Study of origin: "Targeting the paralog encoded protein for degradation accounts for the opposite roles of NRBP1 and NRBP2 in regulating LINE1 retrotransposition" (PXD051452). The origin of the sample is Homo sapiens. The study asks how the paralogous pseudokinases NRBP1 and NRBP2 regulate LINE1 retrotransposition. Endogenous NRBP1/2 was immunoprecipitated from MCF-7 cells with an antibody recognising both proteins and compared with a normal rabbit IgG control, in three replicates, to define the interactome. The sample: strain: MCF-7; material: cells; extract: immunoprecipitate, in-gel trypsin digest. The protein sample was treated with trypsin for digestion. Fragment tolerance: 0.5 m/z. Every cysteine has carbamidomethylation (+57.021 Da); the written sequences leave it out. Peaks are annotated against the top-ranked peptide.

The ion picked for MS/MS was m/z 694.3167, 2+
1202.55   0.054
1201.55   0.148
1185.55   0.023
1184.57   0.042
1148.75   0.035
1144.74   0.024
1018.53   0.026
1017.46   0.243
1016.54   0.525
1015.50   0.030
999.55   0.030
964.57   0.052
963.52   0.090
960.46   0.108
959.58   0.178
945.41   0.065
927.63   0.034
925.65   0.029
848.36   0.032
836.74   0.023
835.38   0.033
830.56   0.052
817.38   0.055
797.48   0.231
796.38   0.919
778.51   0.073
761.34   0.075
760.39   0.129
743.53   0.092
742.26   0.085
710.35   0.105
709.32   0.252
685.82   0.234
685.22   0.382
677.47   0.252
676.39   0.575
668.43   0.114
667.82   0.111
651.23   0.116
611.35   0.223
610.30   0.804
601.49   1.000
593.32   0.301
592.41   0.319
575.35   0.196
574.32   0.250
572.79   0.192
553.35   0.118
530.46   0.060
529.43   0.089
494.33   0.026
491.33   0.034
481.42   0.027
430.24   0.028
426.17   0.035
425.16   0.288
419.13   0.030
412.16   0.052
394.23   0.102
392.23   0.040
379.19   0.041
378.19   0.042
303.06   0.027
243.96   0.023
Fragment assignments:
601.49 y11^2
796.38 y7
610.30 y5
1016.54 y9
685.22 precursor-H2O^2
592.41 b6 or y11-H2O^2
425.16 y3
709.32 y6
574.32 b6-H2O
1017.46 y9 isotope
797.48 y7 isotope
611.35 y5 isotope
572.79 y10^2
959.58 y8
1201.55 y11
760.39 b8-H2O
553.35 y4
960.46 y8 isotope
710.35 y6 isotope
963.52 b10
945.41 b10-H2O
817.38 b9-H2O
1202.55 y11 isotope
964.57 b10 isotope
412.16 b5-NH3
1184.57 y11-NH3
426.17 y3 isotope
835.38 b9
999.55 y9-NH3
What it could be:
1. SVGQGYSVGQSM(diox)R, probability 0.85
2. something else, probability 0.15
Calculated monoisotopic mass: 1386.6198 Da
Precursor mass error: -0.7 ppm
Bonds covered: 9 of 12
Order not shown by the fragments: S1-V2, S11-R13